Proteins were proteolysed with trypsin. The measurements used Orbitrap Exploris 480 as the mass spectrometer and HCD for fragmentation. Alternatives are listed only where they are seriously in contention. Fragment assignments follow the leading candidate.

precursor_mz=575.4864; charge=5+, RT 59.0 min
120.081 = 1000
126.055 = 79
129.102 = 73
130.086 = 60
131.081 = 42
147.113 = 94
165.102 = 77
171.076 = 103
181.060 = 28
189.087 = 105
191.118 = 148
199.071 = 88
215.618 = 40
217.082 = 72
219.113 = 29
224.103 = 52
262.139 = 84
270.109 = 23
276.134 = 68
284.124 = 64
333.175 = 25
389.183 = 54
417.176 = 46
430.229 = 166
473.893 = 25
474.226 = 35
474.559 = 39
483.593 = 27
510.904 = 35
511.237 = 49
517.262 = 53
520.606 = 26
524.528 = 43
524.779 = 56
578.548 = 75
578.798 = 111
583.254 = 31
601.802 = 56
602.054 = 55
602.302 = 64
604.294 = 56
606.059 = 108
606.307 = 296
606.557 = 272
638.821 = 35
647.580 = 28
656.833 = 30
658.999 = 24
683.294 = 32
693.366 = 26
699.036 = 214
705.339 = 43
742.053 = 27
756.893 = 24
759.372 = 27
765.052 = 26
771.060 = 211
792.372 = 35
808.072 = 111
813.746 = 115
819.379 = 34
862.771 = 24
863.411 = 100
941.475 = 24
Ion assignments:
147.11,y1 +K
262.14,y2 +D
333.18,y3 +A
430.23,y4 +P
215.62,y4++
517.26,y5 +S
604.29,y6 +S
705.34,y7 +T
792.37,y8 +S
863.41,y9 +A
656.83,y12++ +VRH[Carbamidomethyl]
756.89,y14++ +SL
699.04,y19+++
742.05,y20+++ +E
771.06,y21+++ +S
813.75,y22+++ +Q
862.77,y23+++ +F
217.08,b2 +ES
606.31,b16+++
129.10,y1-H2O
130.09,y1-NH3
199.07,b2-H2O
270.11,b3-H2O
417.18,b4-H2O
189.09,a2
191.12,int. AF-CO
219.11,int. AF
276.13,int. FQ
284.12,int. PAD
120.08,immonium F
Peptide: ESAFQSEPRISESLVRH[Carbamidomethyl]ASTSSPADK
Chance of being right: 0.70